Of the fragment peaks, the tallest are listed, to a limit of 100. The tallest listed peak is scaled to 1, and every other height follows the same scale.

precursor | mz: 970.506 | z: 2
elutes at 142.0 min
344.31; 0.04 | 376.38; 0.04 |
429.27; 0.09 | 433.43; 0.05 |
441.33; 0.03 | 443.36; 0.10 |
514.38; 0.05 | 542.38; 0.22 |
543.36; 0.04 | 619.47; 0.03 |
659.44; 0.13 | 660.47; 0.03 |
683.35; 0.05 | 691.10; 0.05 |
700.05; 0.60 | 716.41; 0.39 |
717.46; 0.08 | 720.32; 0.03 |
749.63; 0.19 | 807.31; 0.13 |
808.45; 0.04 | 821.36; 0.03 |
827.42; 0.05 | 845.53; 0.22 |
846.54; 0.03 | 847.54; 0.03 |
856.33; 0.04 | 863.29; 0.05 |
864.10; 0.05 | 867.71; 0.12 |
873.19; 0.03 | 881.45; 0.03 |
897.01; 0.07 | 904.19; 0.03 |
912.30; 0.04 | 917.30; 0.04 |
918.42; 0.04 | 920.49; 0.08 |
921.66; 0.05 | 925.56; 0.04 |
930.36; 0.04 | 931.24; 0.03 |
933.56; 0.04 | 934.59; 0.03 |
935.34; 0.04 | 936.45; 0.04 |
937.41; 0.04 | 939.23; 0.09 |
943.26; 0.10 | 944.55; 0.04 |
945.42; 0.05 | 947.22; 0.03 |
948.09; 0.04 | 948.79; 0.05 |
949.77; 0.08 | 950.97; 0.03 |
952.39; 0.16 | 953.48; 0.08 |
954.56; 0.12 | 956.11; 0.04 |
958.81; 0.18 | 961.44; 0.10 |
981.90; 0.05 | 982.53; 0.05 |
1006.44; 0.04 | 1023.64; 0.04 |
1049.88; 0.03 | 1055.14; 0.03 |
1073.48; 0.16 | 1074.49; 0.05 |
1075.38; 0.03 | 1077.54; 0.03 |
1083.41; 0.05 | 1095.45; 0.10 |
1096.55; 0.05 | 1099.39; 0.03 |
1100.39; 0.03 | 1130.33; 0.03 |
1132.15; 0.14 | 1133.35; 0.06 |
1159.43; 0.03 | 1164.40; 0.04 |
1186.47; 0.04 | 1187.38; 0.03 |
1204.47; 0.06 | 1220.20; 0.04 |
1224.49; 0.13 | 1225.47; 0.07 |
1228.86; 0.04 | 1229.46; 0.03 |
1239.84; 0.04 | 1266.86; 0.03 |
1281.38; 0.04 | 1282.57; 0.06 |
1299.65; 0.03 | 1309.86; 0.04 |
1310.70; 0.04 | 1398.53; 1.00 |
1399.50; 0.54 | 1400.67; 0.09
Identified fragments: 376.38 y1 | 433.43 y2 | 659.44 y4 | 716.41 y5 | 845.53 y6 | 958.81 y7 | 1073.48 y8 | 1398.53 y11 | 700.05 y11++ | 749.63 y12++ | 807.31 y13++ | 443.36 b4 | 542.38 b5 | 867.71 b8 | 982.53 b9 | 1095.45 b10 | 1224.49 b11 | 1077.54 b10-H2O | 514.38 a5 | 954.56 a9 | 961.44 precursor-H2O++ | 543.36 b5 isotope | 660.47 y4 isotope | 717.46 y5 isotope | 846.54 y6 isotope | 1074.49 y8 isotope | 1096.55 b10 isotope | 1225.47 b11 isotope | 1399.50 y11 isotope
Best hit: VDIDVPDLDIEGPEGK[+229.1629]
Confidence: 99%
Modified residues: a TMT 6/10/11-plex tag on K16; Monoisotopic mass: 1938.9989 Da; Matched intensity: 60%; Backbone bonds with an ion: 10 of 15; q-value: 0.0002; Protein's organism: Mus musculus; Precursor neutral mass: 1938.997 Da; Residues whose order the peaks leave open: V1-I3, P6-L8, P13-E14

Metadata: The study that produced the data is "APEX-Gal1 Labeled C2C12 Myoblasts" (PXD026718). Organism of origin: Mus musculus. Conditions of this sample: strain: C2C12; material: myoblast cells; treatment: APEX-galectin-1 proximity labeling; extract: streptavidin enrichment of biotinylated proteins. The protein sample was treated with trypsin for digestion. The peptide ions were fragmented by CID; the mass spectrometer was Orbitrap Fusion. Fragments were measured at unit resolution, so match them within 0.5 m/z.